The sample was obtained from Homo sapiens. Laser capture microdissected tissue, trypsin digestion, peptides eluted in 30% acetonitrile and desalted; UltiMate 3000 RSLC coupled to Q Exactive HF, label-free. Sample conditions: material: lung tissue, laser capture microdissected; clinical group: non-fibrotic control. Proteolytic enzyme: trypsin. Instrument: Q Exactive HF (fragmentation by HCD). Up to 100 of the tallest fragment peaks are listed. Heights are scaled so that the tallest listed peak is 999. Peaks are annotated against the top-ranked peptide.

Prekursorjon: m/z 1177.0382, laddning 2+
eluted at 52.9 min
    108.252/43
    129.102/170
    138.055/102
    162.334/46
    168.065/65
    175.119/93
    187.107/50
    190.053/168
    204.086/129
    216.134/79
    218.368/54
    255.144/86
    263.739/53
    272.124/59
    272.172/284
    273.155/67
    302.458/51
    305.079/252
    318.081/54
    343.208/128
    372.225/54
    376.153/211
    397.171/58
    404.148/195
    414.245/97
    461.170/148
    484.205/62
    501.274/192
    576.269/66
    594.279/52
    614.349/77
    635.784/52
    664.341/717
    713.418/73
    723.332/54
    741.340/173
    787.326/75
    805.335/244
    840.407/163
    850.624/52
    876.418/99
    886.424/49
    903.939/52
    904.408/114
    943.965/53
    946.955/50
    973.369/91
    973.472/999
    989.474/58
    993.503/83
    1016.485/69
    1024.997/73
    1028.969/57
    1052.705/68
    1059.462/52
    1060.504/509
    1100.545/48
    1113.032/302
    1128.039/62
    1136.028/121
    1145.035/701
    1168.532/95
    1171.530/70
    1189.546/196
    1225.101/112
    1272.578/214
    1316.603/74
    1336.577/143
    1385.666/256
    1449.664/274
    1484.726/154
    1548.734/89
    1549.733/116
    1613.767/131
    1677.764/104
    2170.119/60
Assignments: y1 = 175.119, b1 = 190.053, internal-SK = 216.134, y2-NH3 = 255.144, internal-DVG = 272.124, y2 = 272.172, internal-GSK = 273.155, b2 = 305.079, y3 = 343.208, internal-VGSK = 372.225, a3 = 376.153, b4-CH4SO = 397.171, b3 = 404.148, y4 = 414.245, b4 = 461.170, b5-CH4SO = 484.205, y5 = 501.274, y6 = 664.341, b7-CH4SO = 741.340, b7-H2O = 787.326, b7 = 805.335, b8-CH4SO = 840.407, y8 = 876.418, b8 = 904.408, y17++ = 946.955, y9 = 973.472, y19-NH3++ = 1016.485, y19++ = 1024.997, y10 = 1060.504, precursor-CH4SO++ = 1145.035, precursor-NH3++ = 1168.532, y11-H2O = 1171.530, y11 = 1189.546, y12-CH4SO = 1272.578, b12-CH4SO = 1316.603, y12 = 1336.577, y13-CH4SO = 1385.666, y13 = 1449.664, y14-CH4SO = 1484.726, y14 = 1548.734, y14 isotope = 1549.733, y15-CH4SO = 1613.767, y15 = 1677.764
Matches:
* (+42.01)-M(+15.99)DVGSKEVLM(+15.99)ESPPDYSAAPR (near certain)
Chemical formula: C99H157N25O37S2
Calculated mass: 2352.0614 Da
Mass error: +0.2 ppm
Explained intensity: 76%
Cleavages seen: 18 of 20
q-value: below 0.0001
Protein: Surfactant protein C (SFTPC, P11686)
Protein's organism: Homo sapiens
Observed mass: 2352.062 Da
Residues the ladder does not order: S5-K6, P14-D15